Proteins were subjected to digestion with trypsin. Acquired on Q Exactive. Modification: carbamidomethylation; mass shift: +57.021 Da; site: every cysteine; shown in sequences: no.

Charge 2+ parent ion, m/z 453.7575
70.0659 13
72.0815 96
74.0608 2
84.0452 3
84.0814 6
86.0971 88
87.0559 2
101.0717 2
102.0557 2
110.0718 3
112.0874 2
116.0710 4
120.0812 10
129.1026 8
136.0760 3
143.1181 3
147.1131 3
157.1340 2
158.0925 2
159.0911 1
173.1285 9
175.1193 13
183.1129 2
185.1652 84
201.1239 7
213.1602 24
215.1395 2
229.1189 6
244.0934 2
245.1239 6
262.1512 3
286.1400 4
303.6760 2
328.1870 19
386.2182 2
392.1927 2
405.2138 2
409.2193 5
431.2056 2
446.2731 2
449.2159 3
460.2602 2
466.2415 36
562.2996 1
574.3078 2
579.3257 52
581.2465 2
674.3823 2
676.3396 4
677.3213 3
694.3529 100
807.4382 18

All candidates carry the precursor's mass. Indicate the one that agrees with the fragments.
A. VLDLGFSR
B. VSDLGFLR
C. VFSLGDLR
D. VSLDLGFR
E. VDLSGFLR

A
How many b and y ions does each candidate match? 9 for A, 2 for B, 3 for C, 2 for D and 4 for E.

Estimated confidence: secure
Marked peaks:
m/z 175.12: y1
m/z 262.15: y2
m/z 409.22: y3
m/z 466.24: y4
m/z 579.33: y5
m/z 694.35: y6
m/z 807.44: y7
m/z 213.16: b2
m/z 328.19: b3
m/z 158.09: y1-NH3
m/z 245.12: y2-NH3
m/z 392.19: y3-NH3
m/z 449.22: y4-NH3
m/z 562.30: y5-NH3
m/z 676.34: y6-H2O
m/z 677.32: y6-NH3
m/z 185.17: a2
m/z 201.12: int(LD-CO)
m/z 229.12: int(LD)
m/z 286.14: int(DLG)
m/z 405.21: int(LGFS)
m/z 72.08: imm(V)
m/z 86.10: imm(L/I)
m/z 112.09: imm(R-NH3)
m/z 120.08: imm(F)